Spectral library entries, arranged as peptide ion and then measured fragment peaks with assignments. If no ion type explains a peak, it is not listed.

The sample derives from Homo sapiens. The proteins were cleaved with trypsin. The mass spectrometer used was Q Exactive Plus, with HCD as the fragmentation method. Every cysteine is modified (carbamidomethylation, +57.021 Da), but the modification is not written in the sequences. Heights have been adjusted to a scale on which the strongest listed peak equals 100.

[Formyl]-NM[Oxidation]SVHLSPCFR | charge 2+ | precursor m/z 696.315
110.072	100	Imm-H
120.081	80	Imm-F
175.119	47	y1
185.092	16	internal-SP
201.124	16	internal-LS
223.155	11	internal-HL-CO
251.150	14	internal-HL
290.080	25	b2
359.103	22	b3-H2O
458.167	13	b4-H2O
458.727	33	y7^2+
549.240	20	b5-CH4SO
579.272	37	y4
613.239	19	b5
662.328	17	b6-CH4SO
664.315	34	p-CH4SO^2+
666.303	81	y5
779.388	71	y6
916.447	69	y7
Reliability: 90%